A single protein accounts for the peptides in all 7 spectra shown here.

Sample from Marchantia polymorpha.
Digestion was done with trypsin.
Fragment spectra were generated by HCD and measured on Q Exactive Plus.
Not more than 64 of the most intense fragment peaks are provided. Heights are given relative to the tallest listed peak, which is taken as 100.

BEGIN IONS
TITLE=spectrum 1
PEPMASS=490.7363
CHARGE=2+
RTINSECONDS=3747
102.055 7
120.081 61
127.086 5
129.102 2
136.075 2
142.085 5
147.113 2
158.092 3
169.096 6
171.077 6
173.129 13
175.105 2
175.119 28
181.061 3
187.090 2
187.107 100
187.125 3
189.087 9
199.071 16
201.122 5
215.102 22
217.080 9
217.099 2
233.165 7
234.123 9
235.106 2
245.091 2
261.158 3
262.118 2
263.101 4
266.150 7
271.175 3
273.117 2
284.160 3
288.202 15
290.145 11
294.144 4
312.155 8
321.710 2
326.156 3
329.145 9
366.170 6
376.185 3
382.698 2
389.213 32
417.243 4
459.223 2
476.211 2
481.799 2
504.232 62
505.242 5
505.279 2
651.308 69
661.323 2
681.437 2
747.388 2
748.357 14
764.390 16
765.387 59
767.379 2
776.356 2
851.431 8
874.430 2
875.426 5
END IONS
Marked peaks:
- a_1, 102.055
- immonium F, 120.081
- y_1-17, 158.092
- SL-28 internal, 173.129
- y_1, 175.119
- DV-28 internal, 187.107
- a_2, 189.087
- b_2-18, 199.071
- SL internal, 201.122
- DV internal, 215.102
- b_2, 217.080
- LF-28 internal, 233.165
- FD-28 internal, 235.106
- LF internal, 261.158
- FD internal, 263.101
- y_2-17, 273.117
- y_2, 290.145
- b_3-18, 312.155
- y_5^2, 326.156
- LFD internal, 376.185
- y_6^2, 382.698
- y_3, 389.213
- b_4-18, 459.223
- y_4, 504.232
- y_5, 651.308
- y_6, 764.390
- y_7, 851.431
Rank 1: ESLFDVDR (confident, 99%)

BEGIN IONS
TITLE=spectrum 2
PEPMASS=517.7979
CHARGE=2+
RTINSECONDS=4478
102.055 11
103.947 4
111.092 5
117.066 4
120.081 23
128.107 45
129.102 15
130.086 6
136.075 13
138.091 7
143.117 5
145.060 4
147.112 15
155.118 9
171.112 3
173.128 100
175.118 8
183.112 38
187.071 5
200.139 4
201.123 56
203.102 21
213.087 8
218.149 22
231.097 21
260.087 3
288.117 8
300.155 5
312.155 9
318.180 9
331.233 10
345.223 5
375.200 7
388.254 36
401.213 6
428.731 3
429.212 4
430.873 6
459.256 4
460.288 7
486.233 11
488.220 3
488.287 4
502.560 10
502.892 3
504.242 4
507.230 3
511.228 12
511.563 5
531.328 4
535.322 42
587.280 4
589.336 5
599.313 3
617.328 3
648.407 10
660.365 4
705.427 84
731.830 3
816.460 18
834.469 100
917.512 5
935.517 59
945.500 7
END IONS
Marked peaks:
- immonium E, 102.055
- immonium F, 120.081
- y_1-18, 129.102
- y_1-17, 130.086
- GL-28 internal, 143.117
- y_1, 147.112
- GL internal, 171.112
- a_2, 173.128
- b_2-18, 183.112
- EG internal, 187.071
- y_2-18, 200.139
- b_2, 201.123
- TE-28 internal, 203.102
- TE-18 internal, 213.087
- y_2, 218.149
- TE internal, 231.097
- TEG internal, 288.117
- EGL internal, 300.155
- b_3-18, 312.155
- GLF internal, 318.180
- y_3, 331.233
- GLFG internal, 375.200
- y_4, 388.254
- y_9-18^2, 459.256
- y_5, 535.322
- y_6, 648.407
- y_7, 705.427
- y_8-18, 816.460
- y_8, 834.469
- y_9-18, 917.512
- y_9, 935.517
Rank 1: VTEGLFGLAK (confident, 99%)

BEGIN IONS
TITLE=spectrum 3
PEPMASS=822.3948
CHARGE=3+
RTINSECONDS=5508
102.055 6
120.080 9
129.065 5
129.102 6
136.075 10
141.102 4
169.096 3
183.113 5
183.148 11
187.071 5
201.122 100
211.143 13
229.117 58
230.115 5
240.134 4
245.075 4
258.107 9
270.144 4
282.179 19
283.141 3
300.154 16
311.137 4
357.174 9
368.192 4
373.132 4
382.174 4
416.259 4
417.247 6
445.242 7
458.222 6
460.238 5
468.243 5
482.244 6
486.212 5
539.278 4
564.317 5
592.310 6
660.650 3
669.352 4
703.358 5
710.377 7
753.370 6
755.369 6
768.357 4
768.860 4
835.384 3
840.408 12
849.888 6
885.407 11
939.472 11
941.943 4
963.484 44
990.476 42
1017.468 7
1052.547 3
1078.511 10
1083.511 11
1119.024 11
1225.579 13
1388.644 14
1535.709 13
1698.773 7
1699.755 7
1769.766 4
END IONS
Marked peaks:
- immonium E, 102.055
- immonium F, 120.080
- AG internal, 129.065
- y_1-18, 129.102
- immonium Y, 136.075
- PL-28 internal, 183.148
- GE internal, 187.071
- a_2, 201.122
- PL internal, 211.143
- b_2, 229.117
- AGE internal, 258.107
- PLA internal, 282.179
- YF-28 internal, 283.141
- b_3, 300.154
- YF internal, 311.137
- b_4, 357.174
- AYF internal, 382.174
- PLAY internal, 445.242
- a_5, 458.222
- y_4, 460.238
- y_8^2, 482.244
- b_5, 486.212
- PLAYF internal, 592.310
- PLAYFY internal, 755.369
- y_12^2, 768.357
- y_12^2 13C, 768.860
- y_13^2, 849.888
- y_14^2, 885.407
- y_15^2, 941.943
- y_8, 963.484
- y_16^2, 990.476
- y_9, 1078.511
- y_18^2, 1083.511
- y_19^2, 1119.024
- y_10, 1225.579
- y_11, 1388.644
- y_12, 1535.709
- y_13, 1698.773
Rank 1: DLAGEPLAYFYFDPYSRPSEK (confident, 99%)

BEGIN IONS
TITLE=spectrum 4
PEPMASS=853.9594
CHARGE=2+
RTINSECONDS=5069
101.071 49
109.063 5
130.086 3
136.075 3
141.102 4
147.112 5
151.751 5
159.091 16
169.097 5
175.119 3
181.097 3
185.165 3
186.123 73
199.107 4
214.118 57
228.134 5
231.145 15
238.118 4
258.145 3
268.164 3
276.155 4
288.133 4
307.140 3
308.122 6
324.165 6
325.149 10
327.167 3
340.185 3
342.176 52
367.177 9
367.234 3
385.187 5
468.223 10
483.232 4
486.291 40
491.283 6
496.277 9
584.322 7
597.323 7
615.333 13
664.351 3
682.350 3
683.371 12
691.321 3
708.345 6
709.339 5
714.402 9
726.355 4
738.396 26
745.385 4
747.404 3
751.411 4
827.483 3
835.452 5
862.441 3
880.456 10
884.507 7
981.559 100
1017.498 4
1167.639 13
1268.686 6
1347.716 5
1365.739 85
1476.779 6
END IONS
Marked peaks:
- immonium Q, 101.071
- y_1-17, 130.086
- y_1, 147.112
- immonium W, 159.091
- PT-18 internal, 181.097
- a_2, 186.123
- PT internal, 199.107
- b_2, 214.118
- VQ internal, 228.134
- y_2-18, 258.145
- PGL internal, 268.164
- y_2, 276.155
- TW internal, 288.133
- b_3-18, 324.165
- b_3-17, 325.149
- QPT internal, 327.167
- EPL internal, 340.185
- b_3, 342.176
- PTW-18 internal, 367.177
- PGLV internal, 367.234
- PTW internal, 385.187
- y_4, 486.291
- y_9^2, 491.283
- PGLVE internal, 496.277
- y_10^2, 584.322
- y_5-18, 597.323
- y_5, 615.333
- y_12^2, 683.371
- b_6-18, 708.345
- y_6, 714.402
- b_6, 726.355
- y_13-18^2, 738.396
- y_13^2, 747.404
- y_7, 827.483
- y_8, 884.507
- y_9, 981.559
- y_10, 1167.639
- y_11, 1268.686
- y_12-18, 1347.716
- y_12, 1365.739
- y_13-17, 1476.779
Rank 1: NVQPTWPGLVEPLEK (confident, 99%)

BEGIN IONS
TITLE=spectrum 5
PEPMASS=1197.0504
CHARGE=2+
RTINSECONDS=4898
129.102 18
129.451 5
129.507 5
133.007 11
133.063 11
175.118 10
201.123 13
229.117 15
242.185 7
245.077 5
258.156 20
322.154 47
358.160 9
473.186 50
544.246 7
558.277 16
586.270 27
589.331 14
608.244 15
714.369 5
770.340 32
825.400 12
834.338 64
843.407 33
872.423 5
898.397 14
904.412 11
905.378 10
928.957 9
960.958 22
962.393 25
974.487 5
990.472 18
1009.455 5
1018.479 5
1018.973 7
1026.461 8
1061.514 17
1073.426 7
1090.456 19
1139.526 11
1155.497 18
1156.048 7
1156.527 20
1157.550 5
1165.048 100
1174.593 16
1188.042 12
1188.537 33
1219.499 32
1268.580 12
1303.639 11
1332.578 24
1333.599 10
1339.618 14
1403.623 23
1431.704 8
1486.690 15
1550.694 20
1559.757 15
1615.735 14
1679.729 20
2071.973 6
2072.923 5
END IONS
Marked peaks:
- y_1, 175.118
- a_2, 201.123
- b_2, 229.117
- LK internal, 242.185
- ED internal, 245.077
- y_2-64, 258.156
- y_2, 322.154
- b_3, 358.160
- b_4, 473.186
- y_5-64, 544.246
- a_5, 558.277
- b_5, 586.270
- y_5, 608.244
- b_6, 714.369
- y_7-64, 770.340
- b_7-18, 825.400
- y_7, 834.338
- b_7, 843.407
- y_9-64, 898.397
- y_16^2, 904.412
- y_8, 905.378
- y_17-64^2, 928.957
- y_17^2, 960.958
- y_9, 962.393
- b_8, 990.472
- y_18-18^2, 1009.455
- y_18^2, 1018.479
- y_18^2 13C, 1018.973
- y_10-64, 1026.461
- b_9, 1061.514
- y_10-17, 1073.426
- y_10, 1090.456
- y_20^2, 1139.526
- y_11-64, 1155.497
- prec-64^2, 1165.048
- b_10, 1174.593
- prec-18^2, 1188.042
- prec-17^2, 1188.537
- y_11, 1219.499
- y_12-64, 1268.580
- b_11, 1303.639
- y_12, 1332.578
- y_13-64, 1339.618
- y_13, 1403.623
- b_12, 1431.704
- y_14-64, 1486.690
- y_14, 1550.694
- b_14, 1559.757
- y_15-64, 1615.735
- y_15, 1679.729
Rank 1: DLEDLKEFAIEQGAPEGNDM[+15.9949]R (confident, 99%)

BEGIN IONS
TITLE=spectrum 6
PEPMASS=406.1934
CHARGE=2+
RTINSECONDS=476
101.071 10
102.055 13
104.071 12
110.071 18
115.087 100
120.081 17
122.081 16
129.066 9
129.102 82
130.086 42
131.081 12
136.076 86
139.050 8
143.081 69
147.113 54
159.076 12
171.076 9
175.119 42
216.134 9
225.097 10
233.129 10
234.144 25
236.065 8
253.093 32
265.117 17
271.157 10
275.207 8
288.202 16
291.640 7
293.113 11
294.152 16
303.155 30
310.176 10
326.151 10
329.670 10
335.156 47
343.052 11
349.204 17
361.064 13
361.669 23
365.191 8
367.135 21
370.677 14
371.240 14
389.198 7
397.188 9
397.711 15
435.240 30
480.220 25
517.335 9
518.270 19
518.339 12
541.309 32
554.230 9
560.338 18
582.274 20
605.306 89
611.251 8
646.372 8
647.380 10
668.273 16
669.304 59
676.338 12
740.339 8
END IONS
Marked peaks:
- a_2, 115.087
- b_2, 143.081
- y_1, 175.119
- y_2, 288.202
- y_4^2, 291.640
- y_5-64^2, 303.155
- y_5-18^2, 326.151
- y_5^2, 335.156
- y_6-18^2, 361.669
- y_6^2, 370.677
- y_3-64, 371.240
- prec-18^2, 397.188
- y_3, 435.240
- y_4, 582.274
- y_5-64, 605.306
- y_5, 669.304
- y_6, 740.339
Rank 1: AASM[+15.9949]M[+15.9949]LR (confident, 99%)

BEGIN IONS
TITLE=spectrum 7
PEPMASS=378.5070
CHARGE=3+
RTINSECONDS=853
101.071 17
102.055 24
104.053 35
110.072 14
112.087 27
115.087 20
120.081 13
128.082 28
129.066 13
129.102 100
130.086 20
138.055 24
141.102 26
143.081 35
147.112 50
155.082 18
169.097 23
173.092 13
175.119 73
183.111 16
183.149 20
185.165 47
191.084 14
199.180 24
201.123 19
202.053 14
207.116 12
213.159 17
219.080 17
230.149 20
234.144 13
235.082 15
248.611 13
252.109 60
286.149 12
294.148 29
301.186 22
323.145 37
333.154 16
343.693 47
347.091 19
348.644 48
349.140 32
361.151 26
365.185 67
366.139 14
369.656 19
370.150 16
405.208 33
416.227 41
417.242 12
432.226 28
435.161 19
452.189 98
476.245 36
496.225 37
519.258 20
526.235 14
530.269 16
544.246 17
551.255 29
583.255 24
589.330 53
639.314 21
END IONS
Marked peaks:
- immonium E, 102.055
- immonium M, 104.053
- immonium H, 110.072
- y_1-18, 129.102
- y_1-17, 130.086
- y_1, 147.112
- y_2-64, 230.149
- b_2-17, 235.082
- b_2, 252.109
- y_2, 294.148
- y_3-64, 301.186
- b_3, 323.145
- y_6-17^2, 333.154
- y_3, 365.185
- y_4-64, 432.226
- b_4-17, 435.161
- b_4, 452.189
- y_4, 496.225
- y_5-64, 519.258
- b_5, 551.255
- y_5, 583.255
Rank 1: NHAEVSMAM[+15.9949]K (confident, 99%)

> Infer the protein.
oligopeptidase A (AXG93_4079s1310, A0A176VT97).

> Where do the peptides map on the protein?
NVQPTWPGLVEPLEK (168-182), NHAEVSMAMK (403-412), DLEDLKEFAIEQGAPEGNDMR (437-457), VTEGLFGLAK (489-498), DLAGEPLAYFYFDPYSRPSEK (526-546), AASMMLR (676-682), ESLFDVDR (703-710).

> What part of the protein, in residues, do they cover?
11% of the protein: 92 of 820 residues.